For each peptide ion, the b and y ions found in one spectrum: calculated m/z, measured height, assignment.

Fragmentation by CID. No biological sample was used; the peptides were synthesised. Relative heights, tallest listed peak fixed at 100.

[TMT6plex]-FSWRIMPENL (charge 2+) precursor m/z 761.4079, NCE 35
<pre>
246.145=3 [y2+];
375.187=1 [y3+];
377.239=13 [b1+];
436.737=3 [y7++];
460.271=3 [b5++];
464.271=7 [b2+];
472.240=24 [y4+];
525.791=27 [b6++];
529.776=7 [y8++];
573.292=11 [y9++];
574.318=9 [b7++];
603.281=20 [y5+];
638.839=100 [b8++];
650.350=14 [b3+];
695.861=71 [b9++];
716.365=21 [y6+];
806.451=11 [b4+];
872.466=8 [y7+];
919.535=9 [b5+];
1050.576=47 [b6+];
1058.545=12 [y8+];
1145.577=25 [y9+];
1147.628=4 [b7+];
1276.671=6 [b8+]
</pre>

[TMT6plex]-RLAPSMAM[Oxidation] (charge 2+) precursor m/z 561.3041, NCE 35
<pre>
166.053=3 [y1+];
237.090=6 [y2+];
334.226=2 [b4++];
368.131=2 [y3+];
377.742=3 [b5++];
386.271=5 [b1+];
443.263=16 [b6++];
455.163=2 [y4+];
478.781=71 [b7++];
499.355=6 [b2+];
552.216=100 [y5+];
570.393=13 [b3+];
623.253=4 [y6+];
736.337=2 [y7+];
754.477=4 [b5+];
885.518=11 [b6+];
956.555=15 [b7+]
</pre>

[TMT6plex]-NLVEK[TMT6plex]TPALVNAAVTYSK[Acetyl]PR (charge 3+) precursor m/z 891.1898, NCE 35
<pre>
272.172=3 [y2+];
344.213=8 [b1+];
346.690=4 [y5++];
442.277=7 [y3+];
457.297=9 [b2+];
521.837=18 [b5++];
529.309=12 [y4+];
556.366=12 [b3+];
572.361=32 [b6++];
574.807=5 [y10++];
620.887=1 [b7++];
624.341=2 [y11++];
656.405=62 [b8++];
685.408=14 [b4+];
692.373=15 [y5+];
712.948=74 [b9++];
762.482=60 [b10++];
764.928=3 [y14++];
793.420=47 [y6+];
815.452=3 [y15++];
819.503=68 [b11++];
855.022=100 [b12++];
892.489=2 [y7+];
940.074=43 [b14++];
963.526=32 [y8+];
990.598=16 [b15++];
994.081=8 [y16++];
1034.563=19 [y9+];
1042.666=9 [b5+];
1058.602=19 [y17++];
1072.130=4 [b16++];
1108.136=13 [y18++];
1115.646=14 [b17++];
1143.714=9 [b6+];
1148.606=48 [y10+];
1164.678=13 [y19++];
1240.767=3 [b7+];
1247.674=26 [y11+];
1311.804=2 [b8+];
1360.758=9 [y12+];
1424.888=2 [b9+];
1431.795=5 [y13+];
1523.956=2 [b10+];
1528.848=15 [y14+];
1629.896=4 [y15+]
</pre>

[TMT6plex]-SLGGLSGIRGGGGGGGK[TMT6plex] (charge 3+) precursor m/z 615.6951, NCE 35
<pre>
317.202=31 [b1+];
376.276=15 [y1+];
388.217=12 [y8++];
430.286=27 [b2+];
433.297=31 [y2+];
466.267=12 [y9++];
487.308=15 [b3+];
490.319=35 [y3+];
522.809=19 [y10++];
535.830=96 [b9++];
544.329=27 [b4+];
547.340=31 [y4+];
551.320=19 [y11++];
564.340=12 [b10++];
592.851=15 [b11++];
594.836=85 [y12++];
604.362=46 [y5+];
621.362=8 [b12++];
649.873=8 [b13++];
651.378=19 [y13++];
657.413=35 [b5+];
661.383=23 [y6+];
679.889=35 [y14++];
706.894=15 [b15++];
708.399=85 [y15++];
718.405=23 [y7+];
735.405=12 [b16++];
744.445=96 [b6+];
764.941=100 [y16++];
775.426=88 [y8+];
801.467=46 [b7+];
914.551=50 [b8+];
931.527=4 [y9+]
</pre>

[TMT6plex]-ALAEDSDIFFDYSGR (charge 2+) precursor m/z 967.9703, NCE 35
<pre>
301.207=15 [b1+];
414.291=19 [b2+];
446.203=2 [y7++];
482.236=72 [y4+];
485.328=20 [b3+];
502.745=1 [y8++];
560.259=3 [y9++];
597.263=10 [y5+];
603.775=2 [y10++];
614.371=15 [b4+];
661.288=2 [y11++];
725.810=4 [y12++];
729.398=68 [b5+];
744.331=7 [y6+];
761.328=8 [y13++];
816.430=13 [b6+];
817.870=7 [y14++];
891.400=23 [y7+];
931.457=100 [b7+];
1004.484=70 [y8+];
1044.541=32 [b8+];
1119.510=4 [y9+];
1191.609=17 [b9+];
1206.543=56 [y10+];
1321.570=16 [y11+];
1338.678=11 [b10+];
1450.612=10 [y12+];
1453.705=46 [b11+];
1521.649=21 [y13+];
1616.768=7 [b12+];
1634.733=13 [y14+];
1703.800=2 [b13+];
1760.822=9 [b14+]
</pre>

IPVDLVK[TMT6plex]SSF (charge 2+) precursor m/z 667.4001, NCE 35
<pre>
211.144=5 [b2+];
253.118=2 [y2+];
310.213=6 [b3+];
340.150=2 [y3+];
398.742=2 [y5++];
425.239=33 [b4+];
455.284=4 [y6++];
497.829=68 [b7++];
512.797=2 [y7++];
538.324=16 [b5+];
541.345=25 [b8++];
562.332=10 [y8++];
584.861=59 [b9++];
610.858=100 [y9++];
637.392=84 [b6+];
697.408=81 [y4+];
796.477=55 [y5+];
909.561=26 [y6+];
994.650=10 [b7+];
1024.588=41 [y7+];
1081.682=3 [b8+];
1123.656=21 [y8+];
1220.709=4 [y9+]
</pre>

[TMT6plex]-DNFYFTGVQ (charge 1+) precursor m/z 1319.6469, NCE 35
<pre>
459.240=4 [b2+];
606.308=15 [b3+];
769.372=35 [b4+];
916.440=37 [b5+];
1017.488=27 [b6+];
1074.509=52 [b7+];
1173.578=100 [b8+]
</pre>